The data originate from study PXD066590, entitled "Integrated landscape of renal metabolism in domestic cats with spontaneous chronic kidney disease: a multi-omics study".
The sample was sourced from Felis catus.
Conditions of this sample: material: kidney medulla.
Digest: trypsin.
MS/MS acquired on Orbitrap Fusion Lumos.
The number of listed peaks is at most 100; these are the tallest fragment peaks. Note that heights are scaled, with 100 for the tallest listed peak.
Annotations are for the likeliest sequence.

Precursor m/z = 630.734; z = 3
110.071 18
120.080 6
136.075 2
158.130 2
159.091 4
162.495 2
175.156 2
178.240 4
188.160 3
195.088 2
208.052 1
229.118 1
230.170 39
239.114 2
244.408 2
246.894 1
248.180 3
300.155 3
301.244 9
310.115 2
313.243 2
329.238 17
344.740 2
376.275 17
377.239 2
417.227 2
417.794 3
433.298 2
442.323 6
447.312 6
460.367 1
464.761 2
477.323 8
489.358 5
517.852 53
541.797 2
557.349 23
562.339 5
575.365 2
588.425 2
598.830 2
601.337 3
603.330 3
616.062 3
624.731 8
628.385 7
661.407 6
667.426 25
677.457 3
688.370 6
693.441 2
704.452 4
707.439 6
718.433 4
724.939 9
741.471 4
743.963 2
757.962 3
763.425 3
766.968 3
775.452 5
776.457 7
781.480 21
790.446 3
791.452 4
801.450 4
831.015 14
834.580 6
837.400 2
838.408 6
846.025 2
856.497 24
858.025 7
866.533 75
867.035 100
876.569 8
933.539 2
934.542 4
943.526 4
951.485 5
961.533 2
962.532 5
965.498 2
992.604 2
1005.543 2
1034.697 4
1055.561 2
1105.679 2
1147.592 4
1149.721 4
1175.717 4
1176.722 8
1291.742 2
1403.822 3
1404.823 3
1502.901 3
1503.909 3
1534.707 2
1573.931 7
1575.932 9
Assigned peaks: 230.170 whole tag, 300.155 int LDA, 301.244 a1, 329.238 b1, 376.275 y1, 417.794 y3++, 442.323 b2, 477.323 y2, 517.852 y5++, 557.349 b3, 575.365 y6++, 624.731 precursor-H2O+++, 628.385 b4, 667.426 y8++, 707.439 b9++, 724.939 y9++, 741.471 b5, 757.962 b10++, 781.480 y10++, 834.580 y3, 856.497 b6, 943.526 b7, 1034.697 y5, 1149.721 y6
Call: (tmt)-VLDALDSIK(tmt)TK(tmt), 99%
PTMs: a TMT 6/10/11-plex tag on the N-terminus, a TMT 6/10/11-plex tag on K9 and a TMT 6/10/11-plex tag on K11
Elemental formula: C77[13C]12H155N16[15N]3O24
Calculated mass: 1889.1806 Da
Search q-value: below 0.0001
Precursor neutral mass: 1889.180 Da
Residues whose order the peaks leave open: none
Likely also present: (tmt)-FIIDGWHEVDAK(tmt) (3+), giving 447.312 y2, 562.339 y3, 661.407 y4, 718.433 b4, 775.452 b5, 790.446 y5, 961.533 b6